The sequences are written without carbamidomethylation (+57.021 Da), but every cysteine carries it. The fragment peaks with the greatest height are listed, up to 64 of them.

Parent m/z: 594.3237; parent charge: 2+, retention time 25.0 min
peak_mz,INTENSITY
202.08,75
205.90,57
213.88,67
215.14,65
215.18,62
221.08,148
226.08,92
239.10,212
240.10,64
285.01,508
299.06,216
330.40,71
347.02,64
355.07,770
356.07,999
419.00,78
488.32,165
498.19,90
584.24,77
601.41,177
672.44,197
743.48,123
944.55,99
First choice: ENSNAAIIK(lac)R (0.85)
Chemical formula: C49H86N16O18 | Calculated mass: 1186.6306 Da | Backbone bonds with an ion: 5 of 9 | Source protein: General transcription factor IIH subunit 1 (GTF2H1, P32780) | Protein positions: 297-306 | Taxon: Homo sapiens | Order not shown by the fragments: E1-N2, S3-N4, I8-R10
Peak identities: {"y5": 672.44, "y4": 601.41, "y3": 488.32, "y6": 743.48, "y8": 944.55, "b2-H2O": 226.08, "b5-H2O": 498.19}

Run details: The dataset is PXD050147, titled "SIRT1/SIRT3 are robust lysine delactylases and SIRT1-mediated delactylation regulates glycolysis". Material from Homo sapiens was analysed. The sample: strain: HepG2; material: cells; health: hepatoblastoma; genotype: wild type; extract: lysine lactylation peptide enrichment (pan anti-Kla). Peptides were generated by digestion with trypsin. The instrument in this experiment was Q Exactive HF; ions were fragmented by HCD.